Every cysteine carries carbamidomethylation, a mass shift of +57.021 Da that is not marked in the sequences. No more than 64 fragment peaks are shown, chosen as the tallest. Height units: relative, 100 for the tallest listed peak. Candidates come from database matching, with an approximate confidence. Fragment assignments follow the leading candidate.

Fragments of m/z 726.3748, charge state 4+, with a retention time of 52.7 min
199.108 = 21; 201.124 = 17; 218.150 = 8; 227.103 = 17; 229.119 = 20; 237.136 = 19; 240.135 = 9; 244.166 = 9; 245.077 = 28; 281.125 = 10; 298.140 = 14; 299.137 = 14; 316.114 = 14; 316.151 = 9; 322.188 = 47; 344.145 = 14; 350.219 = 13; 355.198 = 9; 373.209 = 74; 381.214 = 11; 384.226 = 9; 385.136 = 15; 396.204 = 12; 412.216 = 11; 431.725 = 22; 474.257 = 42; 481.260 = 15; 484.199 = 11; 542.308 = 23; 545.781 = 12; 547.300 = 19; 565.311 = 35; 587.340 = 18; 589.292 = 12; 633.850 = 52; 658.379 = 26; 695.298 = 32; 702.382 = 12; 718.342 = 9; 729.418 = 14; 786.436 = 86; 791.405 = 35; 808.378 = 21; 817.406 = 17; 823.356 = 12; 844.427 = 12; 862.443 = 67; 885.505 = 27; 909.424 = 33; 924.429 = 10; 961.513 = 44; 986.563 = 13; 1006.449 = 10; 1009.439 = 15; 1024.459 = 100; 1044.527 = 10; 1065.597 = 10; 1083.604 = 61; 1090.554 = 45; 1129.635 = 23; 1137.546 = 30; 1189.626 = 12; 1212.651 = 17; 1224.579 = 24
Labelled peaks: 373.209 is y3 +PEK, 474.257 is y4 +T, 587.340 is y5 +I, 658.379 is y6 +A, 729.418 is y7 +A, 786.436 is y8 +G, 885.505 is y9 +V, 986.563 is y10 +T, 1083.604 is y11 +P, 542.308 is y11^2, 1212.651 is y12 +E, 237.136 is b2 +VH, 350.219 is b3 +L, 565.311 is b5 +NT, 791.405 is b7 +PE, 396.204 is b7^2, 862.443 is b8 +A, 431.725 is b8^2, 961.513 is b9 +V, 481.260 is b9^2, 1090.554 is b10 +E, 545.781 is b10^2, 1189.626 is b11 +V, 355.198 is y3-H2O, 229.119 is y4-NH3^2, 1065.597 is y11-H2O, 547.300 is b5-H2O, 844.427 is b8-H2O, 199.108 is TP internal, 201.124 is TV internal, 227.103 is PE internal, 245.077 is DE internal, 298.140 is PEA internal, 316.114 is DEA internal, 316.151 is SVE internal, 344.145 is EVD internal
ID: VHLNTPEAVEVDEASVEPTVGAAITPEK
Match confidence: 0.99
PTMs: none
Theoretical neutral mass: 2901.4607 Da
Mass error: +3.2 ppm
Share of listed intensity explained: 62%
Bond coverage: 18 of 27
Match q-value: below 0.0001
Residues the ladder does not order: V1-H2, N4-T5, P6-E7, D12-V16, P26-K28

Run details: The protease here was trypsin. The fragmentation method was HCD.